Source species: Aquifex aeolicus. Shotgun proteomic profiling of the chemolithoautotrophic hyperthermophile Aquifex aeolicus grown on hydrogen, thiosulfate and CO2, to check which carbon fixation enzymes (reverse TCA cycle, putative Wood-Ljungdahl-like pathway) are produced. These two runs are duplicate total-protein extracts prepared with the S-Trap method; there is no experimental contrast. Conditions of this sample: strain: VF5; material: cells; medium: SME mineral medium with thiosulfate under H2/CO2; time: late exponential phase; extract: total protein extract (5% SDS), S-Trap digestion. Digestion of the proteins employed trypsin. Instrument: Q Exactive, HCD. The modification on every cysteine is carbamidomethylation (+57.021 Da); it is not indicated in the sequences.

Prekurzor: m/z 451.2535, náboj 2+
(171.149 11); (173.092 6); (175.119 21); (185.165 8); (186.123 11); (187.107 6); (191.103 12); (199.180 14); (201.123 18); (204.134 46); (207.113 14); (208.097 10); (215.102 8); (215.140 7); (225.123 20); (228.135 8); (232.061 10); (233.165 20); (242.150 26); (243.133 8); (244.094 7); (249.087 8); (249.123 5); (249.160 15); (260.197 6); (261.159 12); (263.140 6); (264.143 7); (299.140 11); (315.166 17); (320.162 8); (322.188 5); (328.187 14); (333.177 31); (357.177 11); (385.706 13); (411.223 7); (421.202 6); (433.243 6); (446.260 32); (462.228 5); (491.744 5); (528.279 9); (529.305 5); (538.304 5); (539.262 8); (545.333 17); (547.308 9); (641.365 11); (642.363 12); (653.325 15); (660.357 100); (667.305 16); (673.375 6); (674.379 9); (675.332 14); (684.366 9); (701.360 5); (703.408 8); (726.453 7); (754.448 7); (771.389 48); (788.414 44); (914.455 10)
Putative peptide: LQDVLEGK [99%]
PTMs: none
Monoisotopic mass: 900.4916 Da
Explained intensity: 52%
Backbone bonds with an ion: 6 of 7
Organism: Aquifex aeolicus
Neutral mass: 900.492 Da
Annotation: 660.36 [y6], 771.39 [y7-NH3], 204.13 [y2], 788.41 [y7], 446.26 [y4], 333.18 [y3], 242.15 [b2], 225.12 [b2-NH3], 315.17 [y3-H2O], 545.33 [y5], 328.19 [DVL internal], 385.71 [y7-H2O^2+], 357.18 [b3], 186.12 [y2-H2O], 243.13 [LE internal], 215.10 [DV internal], 215.14 [LE-CO internal], 244.09 [QD internal], 187.11 [y2-NH3]